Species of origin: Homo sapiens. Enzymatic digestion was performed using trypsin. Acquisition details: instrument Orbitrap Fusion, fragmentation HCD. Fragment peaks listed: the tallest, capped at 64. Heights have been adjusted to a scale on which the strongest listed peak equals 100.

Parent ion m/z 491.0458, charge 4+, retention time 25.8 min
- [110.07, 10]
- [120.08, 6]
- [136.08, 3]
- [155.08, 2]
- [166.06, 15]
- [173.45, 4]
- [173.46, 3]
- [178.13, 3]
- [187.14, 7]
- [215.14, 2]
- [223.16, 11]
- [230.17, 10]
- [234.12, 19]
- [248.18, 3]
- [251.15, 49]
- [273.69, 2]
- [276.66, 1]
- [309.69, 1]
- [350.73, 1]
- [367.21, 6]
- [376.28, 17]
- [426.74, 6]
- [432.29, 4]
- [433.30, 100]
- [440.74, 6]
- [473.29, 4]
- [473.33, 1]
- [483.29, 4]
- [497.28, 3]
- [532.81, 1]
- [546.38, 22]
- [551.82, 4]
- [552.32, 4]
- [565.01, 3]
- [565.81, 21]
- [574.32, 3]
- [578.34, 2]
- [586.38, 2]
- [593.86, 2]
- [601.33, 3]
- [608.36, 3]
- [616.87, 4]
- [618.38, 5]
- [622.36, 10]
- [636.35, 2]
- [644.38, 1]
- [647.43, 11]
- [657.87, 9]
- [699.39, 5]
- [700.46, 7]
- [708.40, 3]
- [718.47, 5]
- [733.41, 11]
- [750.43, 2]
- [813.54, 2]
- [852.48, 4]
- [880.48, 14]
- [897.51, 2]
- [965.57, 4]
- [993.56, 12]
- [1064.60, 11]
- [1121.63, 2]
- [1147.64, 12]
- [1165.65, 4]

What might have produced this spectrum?
LHPYK[+229.1629]DFIATLGK[+229.1629]
Confidence: 99%

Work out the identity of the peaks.
* 433.30 = y2
* 251.15 = b2
* 546.38 = y3
* 565.81 = b7++
* 376.28 = y1
* 880.48 = internal PYK[+229.1629]DF
* 993.56 = internal PYK[+229.1629]DFI
* 733.41 = internal PYK[+229.1629]D
* 223.16 = a2
* 647.43 = y4
* 110.07 = immonium H
* 622.36 = b8++
* 230.17 = cleaved tag
* 657.87 = b9++
* 187.14 = internal TL-CO
* 700.46 = y5-H2O
* 120.08 = immonium F
* 718.47 = y5
* 699.39 = b10-H2O++
* 618.38 = internal PYK[+229.1629]
* 473.29 = internal K[+229.1629]D
* 136.08 = immonium Y
* 708.40 = b10++
* 273.69 = y3++
* 813.54 = y6-H2O
* 215.14 = internal TL
* 636.35 = internal YK[+229.1629]D
* 350.73 = y5-H2O++